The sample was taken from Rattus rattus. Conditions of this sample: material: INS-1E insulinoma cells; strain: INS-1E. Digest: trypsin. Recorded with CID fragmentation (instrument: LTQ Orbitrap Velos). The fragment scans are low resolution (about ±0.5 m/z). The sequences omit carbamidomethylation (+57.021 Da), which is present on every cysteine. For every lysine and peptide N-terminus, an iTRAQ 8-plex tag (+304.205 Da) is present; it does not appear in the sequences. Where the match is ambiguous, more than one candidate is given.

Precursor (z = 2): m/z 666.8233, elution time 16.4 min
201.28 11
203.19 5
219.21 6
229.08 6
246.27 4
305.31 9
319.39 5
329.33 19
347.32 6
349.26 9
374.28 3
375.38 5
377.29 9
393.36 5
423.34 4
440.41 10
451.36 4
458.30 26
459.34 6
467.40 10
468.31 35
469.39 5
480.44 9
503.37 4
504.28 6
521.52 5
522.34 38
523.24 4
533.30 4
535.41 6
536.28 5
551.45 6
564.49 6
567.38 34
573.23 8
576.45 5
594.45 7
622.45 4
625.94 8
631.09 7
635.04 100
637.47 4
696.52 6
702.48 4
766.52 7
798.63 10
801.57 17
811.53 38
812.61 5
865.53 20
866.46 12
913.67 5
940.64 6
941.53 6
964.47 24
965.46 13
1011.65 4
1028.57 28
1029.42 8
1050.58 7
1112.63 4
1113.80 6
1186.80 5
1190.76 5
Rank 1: YVEDEM(ox)AR
Probability: 99%
Theoretical neutral mass: 1331.6334 Da
Cleavages seen: 6 of 7
Residues the ladder does not order: A7-R8
Peak labels: 246.27: y2, 319.39: y5^2+, 393.36: y3, 440.41: a1, 468.31: b1, 469.39: b1 iso1, 504.28: y4-18, 522.34: y4, 523.24: y4 iso1, 567.38: b2, 637.47: y5, 696.52: b3, 766.52: y6, 811.53: b4, 812.61: b4 iso1, 865.53: y7, 866.46: y7 iso1, 940.64: b5